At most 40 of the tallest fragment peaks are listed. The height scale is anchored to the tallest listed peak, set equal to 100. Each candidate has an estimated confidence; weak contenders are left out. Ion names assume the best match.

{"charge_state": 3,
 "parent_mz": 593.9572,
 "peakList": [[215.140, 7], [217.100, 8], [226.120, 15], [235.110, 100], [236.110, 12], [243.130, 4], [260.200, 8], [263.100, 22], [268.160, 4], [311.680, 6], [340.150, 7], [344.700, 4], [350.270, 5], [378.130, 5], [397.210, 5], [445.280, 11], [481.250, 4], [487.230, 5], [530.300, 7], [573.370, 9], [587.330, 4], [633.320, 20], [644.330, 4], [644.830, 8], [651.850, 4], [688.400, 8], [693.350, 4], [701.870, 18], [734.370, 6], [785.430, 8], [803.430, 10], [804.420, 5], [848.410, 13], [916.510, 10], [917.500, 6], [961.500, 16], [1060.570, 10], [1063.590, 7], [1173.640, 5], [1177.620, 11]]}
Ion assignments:
internal PQ	226.12
a2	235.11
y2	260.20
b2	263.10
y6++	344.70
b3	378.13
y4	445.28
internal PQNF	487.23
y5	573.37
y11-H2O++	644.33
y11-NH3++	644.83
y6	688.40
y12-NH3++	693.35
y12++	701.87
y7-H2O	785.43
y7	803.43
y8	916.51
y9	1063.59
y10	1177.62
Best hit: DFDPQNFLDDKGQLK (very strong, 99%)
Chemical formula: C79H118N20O27 | Explained intensity: 63% | Bonds covered: 10 of 14 | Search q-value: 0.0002 | Neutral mass: 1778.850 Da

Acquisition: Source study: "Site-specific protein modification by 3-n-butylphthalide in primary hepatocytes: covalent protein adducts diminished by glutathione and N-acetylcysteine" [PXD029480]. The sample originates from Rattus norvegicus. Proteins were digested with trypsin. The peptides were measured on Q Exactive HF-X.